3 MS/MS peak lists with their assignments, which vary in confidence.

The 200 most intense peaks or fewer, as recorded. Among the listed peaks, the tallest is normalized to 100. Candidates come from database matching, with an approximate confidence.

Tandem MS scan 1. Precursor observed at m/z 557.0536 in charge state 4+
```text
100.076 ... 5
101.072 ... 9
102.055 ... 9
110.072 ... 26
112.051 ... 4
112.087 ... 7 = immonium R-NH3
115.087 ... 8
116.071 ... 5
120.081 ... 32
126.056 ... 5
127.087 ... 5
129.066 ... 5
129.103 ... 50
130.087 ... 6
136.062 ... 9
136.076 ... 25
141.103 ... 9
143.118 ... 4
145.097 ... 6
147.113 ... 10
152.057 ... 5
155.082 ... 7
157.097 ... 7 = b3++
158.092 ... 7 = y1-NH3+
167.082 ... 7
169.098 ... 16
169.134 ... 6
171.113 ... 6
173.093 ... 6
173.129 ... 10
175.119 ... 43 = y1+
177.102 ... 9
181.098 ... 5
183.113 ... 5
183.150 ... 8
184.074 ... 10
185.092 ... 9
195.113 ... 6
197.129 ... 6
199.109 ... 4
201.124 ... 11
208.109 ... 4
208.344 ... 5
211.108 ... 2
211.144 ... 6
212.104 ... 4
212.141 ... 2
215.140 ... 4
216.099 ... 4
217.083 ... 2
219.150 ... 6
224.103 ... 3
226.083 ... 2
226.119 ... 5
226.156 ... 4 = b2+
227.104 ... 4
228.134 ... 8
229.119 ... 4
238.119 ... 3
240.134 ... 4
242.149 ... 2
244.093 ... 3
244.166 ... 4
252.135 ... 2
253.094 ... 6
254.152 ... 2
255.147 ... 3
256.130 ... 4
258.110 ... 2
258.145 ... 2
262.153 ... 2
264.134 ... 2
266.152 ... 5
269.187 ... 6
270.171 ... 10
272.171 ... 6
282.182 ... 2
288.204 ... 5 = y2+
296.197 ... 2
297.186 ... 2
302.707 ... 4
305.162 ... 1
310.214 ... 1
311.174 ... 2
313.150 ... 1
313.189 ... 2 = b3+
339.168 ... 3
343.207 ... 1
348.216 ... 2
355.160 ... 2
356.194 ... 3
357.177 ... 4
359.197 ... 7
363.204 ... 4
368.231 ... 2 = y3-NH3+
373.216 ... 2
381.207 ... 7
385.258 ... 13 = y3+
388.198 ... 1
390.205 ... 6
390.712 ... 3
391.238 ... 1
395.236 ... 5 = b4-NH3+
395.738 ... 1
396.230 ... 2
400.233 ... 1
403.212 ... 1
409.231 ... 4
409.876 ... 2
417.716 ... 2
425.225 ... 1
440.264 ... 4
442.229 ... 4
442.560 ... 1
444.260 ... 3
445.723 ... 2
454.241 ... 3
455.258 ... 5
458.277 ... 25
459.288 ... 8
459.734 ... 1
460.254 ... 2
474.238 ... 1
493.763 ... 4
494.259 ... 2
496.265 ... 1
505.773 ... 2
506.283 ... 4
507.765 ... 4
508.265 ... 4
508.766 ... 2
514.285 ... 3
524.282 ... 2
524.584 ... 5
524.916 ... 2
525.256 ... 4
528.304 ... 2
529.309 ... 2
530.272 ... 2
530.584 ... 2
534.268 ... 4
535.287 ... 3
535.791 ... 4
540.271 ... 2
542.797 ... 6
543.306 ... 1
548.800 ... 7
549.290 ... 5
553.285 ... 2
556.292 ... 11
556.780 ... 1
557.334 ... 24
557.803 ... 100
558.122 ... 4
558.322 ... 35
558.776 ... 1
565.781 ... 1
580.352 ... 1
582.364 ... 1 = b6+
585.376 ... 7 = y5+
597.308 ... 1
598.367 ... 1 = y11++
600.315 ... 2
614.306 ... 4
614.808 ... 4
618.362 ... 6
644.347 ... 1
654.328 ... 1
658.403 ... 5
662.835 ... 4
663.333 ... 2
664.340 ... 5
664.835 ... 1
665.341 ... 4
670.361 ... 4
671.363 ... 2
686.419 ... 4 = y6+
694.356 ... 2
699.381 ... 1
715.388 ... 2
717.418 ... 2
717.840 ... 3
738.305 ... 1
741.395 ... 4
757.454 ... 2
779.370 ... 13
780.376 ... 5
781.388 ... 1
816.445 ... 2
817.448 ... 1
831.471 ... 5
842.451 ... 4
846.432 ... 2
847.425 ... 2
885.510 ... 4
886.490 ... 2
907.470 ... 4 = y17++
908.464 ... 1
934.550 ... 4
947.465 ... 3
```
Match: KPSVVASS[+79.9663]PPPPITTTSIPIR
Match confidence: 60%
Lower-ranked matches: KPSVVAS[+79.9663]SPPPPITTTSIPIR [20%]
The fragments leave the site open.

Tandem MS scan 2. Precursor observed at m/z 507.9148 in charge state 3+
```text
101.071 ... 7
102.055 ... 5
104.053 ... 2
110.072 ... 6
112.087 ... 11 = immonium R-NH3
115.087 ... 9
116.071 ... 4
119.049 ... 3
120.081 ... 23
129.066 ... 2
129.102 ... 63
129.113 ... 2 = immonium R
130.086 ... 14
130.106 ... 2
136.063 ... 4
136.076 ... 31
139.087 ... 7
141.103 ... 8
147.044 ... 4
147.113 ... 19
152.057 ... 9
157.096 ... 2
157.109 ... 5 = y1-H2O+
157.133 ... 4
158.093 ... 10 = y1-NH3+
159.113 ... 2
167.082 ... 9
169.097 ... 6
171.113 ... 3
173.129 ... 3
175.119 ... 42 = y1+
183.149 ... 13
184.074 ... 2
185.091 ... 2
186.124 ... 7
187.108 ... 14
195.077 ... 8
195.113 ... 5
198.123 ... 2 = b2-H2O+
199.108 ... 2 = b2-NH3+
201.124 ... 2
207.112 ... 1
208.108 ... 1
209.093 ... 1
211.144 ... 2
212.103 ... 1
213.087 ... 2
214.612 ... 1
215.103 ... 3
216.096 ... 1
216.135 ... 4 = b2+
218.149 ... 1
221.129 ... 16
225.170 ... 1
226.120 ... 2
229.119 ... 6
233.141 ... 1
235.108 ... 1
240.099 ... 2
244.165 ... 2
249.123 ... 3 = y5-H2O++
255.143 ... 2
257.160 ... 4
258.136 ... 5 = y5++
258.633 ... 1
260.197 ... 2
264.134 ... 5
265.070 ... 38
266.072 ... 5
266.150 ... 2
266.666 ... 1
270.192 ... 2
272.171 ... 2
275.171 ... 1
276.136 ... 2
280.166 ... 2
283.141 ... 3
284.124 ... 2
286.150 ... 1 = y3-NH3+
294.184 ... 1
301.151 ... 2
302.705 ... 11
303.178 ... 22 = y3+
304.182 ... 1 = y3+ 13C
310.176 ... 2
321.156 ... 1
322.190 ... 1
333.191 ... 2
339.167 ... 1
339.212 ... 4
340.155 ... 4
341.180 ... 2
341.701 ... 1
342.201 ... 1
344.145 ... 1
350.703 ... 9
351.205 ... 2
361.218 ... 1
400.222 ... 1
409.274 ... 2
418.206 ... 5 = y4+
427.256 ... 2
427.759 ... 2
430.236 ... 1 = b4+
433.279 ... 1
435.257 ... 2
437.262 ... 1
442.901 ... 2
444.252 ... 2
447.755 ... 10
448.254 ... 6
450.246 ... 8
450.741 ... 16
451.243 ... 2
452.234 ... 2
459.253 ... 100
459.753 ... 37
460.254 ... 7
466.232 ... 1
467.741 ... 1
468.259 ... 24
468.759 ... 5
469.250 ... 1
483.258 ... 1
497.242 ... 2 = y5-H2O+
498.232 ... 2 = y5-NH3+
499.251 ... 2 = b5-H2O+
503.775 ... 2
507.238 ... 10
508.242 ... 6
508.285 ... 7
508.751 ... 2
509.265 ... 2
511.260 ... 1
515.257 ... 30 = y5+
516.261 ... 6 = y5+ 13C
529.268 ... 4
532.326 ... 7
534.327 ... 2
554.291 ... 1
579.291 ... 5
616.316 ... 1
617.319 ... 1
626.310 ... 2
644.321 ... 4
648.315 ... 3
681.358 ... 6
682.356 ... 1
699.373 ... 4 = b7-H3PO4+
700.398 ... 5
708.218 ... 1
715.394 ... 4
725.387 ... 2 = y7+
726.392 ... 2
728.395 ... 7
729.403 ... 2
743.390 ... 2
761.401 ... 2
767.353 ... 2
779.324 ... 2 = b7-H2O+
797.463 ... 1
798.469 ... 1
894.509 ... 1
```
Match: KSVDSLS[+79.9663]PIPDAGR
Match confidence: 65%
Lower-ranked matches: KSVDS[+79.9663]LSPIPDAGR [25%]
The fragments leave the site open.

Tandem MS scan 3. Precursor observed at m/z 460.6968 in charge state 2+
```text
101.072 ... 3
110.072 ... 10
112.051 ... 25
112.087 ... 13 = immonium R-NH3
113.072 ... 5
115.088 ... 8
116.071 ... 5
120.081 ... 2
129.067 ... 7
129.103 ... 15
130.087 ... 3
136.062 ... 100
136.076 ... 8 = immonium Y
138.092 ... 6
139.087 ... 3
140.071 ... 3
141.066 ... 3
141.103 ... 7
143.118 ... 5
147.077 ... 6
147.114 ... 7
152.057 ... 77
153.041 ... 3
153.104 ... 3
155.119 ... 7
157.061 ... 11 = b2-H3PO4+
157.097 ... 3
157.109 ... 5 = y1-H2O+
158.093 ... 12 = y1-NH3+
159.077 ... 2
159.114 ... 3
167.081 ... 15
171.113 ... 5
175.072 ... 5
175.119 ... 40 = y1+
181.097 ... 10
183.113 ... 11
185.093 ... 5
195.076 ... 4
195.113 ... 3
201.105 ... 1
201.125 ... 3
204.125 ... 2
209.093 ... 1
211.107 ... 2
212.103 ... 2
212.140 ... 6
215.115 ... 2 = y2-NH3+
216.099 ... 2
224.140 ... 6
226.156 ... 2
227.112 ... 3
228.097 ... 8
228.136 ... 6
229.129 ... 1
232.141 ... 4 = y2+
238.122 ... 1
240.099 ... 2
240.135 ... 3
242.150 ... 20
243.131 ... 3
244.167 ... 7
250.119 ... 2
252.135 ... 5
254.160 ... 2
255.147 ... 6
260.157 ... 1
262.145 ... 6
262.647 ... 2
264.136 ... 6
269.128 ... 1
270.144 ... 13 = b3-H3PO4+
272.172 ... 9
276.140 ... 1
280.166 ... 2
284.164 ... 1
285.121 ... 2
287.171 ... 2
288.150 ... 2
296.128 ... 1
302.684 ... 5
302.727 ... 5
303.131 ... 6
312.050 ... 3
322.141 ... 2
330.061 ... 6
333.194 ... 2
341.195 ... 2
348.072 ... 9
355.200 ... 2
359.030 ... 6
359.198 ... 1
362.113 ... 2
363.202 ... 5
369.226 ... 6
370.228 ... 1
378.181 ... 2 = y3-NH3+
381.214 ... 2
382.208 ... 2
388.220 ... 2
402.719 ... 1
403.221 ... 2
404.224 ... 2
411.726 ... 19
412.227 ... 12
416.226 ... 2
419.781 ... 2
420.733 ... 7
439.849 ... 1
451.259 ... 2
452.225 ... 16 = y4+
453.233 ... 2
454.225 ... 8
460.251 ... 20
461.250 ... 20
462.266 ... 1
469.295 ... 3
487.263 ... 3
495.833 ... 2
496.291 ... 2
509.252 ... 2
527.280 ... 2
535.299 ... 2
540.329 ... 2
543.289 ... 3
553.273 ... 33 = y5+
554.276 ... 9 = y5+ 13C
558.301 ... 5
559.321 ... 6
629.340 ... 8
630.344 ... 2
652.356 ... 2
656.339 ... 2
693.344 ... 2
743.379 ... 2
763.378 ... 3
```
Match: SS[+79.9663]ITGYGR
Match confidence: 75%
Lower-ranked matches: S[+79.9663]SITGYGR [25%]
The fragments leave the site open.

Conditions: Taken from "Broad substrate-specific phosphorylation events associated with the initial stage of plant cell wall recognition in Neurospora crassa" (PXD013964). organism=Neurospora crassa. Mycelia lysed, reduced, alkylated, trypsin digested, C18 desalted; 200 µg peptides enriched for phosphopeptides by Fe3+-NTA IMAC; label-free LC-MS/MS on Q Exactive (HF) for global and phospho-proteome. Digestion enzyme: trypsin.